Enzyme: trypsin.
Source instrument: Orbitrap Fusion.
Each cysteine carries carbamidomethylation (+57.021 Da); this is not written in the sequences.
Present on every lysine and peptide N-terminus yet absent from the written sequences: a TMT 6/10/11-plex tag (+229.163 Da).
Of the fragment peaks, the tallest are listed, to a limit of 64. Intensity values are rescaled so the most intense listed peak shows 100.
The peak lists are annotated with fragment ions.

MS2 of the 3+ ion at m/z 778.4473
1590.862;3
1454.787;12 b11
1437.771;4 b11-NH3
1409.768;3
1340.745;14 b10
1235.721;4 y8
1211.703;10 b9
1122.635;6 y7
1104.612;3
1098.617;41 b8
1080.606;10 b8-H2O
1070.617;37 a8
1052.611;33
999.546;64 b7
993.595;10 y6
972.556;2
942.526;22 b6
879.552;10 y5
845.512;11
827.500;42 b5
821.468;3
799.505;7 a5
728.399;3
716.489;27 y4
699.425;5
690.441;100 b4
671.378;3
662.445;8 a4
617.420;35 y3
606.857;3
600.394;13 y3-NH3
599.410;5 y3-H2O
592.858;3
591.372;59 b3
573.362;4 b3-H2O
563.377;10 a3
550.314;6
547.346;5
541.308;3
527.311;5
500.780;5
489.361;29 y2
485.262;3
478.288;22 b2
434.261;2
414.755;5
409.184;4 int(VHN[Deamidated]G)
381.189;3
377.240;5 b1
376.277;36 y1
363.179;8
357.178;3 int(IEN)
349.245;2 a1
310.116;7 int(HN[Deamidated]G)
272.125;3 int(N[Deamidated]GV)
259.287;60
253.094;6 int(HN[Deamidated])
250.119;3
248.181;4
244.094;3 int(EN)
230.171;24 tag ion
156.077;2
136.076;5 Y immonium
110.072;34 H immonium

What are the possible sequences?
FTLVHN[Deamidated]GVIENYVQLK
Confidence in the match: 0.99
Runners-up: nothing close

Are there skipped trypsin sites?
No.

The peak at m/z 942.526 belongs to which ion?
The ion at m/z 942.526 is b6, corresponding to the first 6 residues (FTLVHN), charge 1+.